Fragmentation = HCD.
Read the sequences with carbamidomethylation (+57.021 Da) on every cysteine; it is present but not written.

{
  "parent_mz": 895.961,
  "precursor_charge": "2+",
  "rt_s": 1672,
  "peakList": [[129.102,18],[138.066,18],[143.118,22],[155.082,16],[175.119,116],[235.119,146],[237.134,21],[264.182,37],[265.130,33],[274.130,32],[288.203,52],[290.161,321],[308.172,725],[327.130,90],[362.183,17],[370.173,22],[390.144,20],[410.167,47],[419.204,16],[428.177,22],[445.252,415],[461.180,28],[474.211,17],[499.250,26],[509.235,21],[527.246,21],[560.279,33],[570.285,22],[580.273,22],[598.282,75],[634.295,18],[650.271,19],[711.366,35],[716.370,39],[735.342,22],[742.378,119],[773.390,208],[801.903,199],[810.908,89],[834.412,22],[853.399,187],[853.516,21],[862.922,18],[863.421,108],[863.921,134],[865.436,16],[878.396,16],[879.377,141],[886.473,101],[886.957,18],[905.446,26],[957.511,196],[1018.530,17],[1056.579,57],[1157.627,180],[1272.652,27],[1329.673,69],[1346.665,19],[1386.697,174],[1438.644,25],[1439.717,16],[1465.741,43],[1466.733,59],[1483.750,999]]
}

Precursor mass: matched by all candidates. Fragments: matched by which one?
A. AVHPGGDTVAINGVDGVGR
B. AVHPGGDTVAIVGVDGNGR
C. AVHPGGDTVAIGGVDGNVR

The answer is C, AVHPGGDTVAIGGVDGNVR.

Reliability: almost certain
Matched peaks: 143.118: a2, 155.082: int. PG, 175.119: y1, 235.119: int. HP, 237.134: int. VH, 290.161: b3-H2O, 308.172: b3, 327.130: int. PGGD, 428.177: int. PGGDT, 445.252: y4, 527.246: int. PGGDTV, 560.279: y5, 634.295: b7, 716.370: y7, 735.342: b8, 742.378: y16(2+), 773.390: y8, 801.903: y17-H2O(2+), 810.908: y17(2+), 834.412: b9, 886.473: y9, 886.957: p-H2O(2+), 905.446: b10, 957.511: y10, 1018.530: b11, 1056.579: y11, 1157.627: y12, 1272.652: y13, 1329.673: y14, 1346.665: b15, 1386.697: y15, 1465.741: y16-H2O, 1466.733: y16-NH3, 1483.750: y16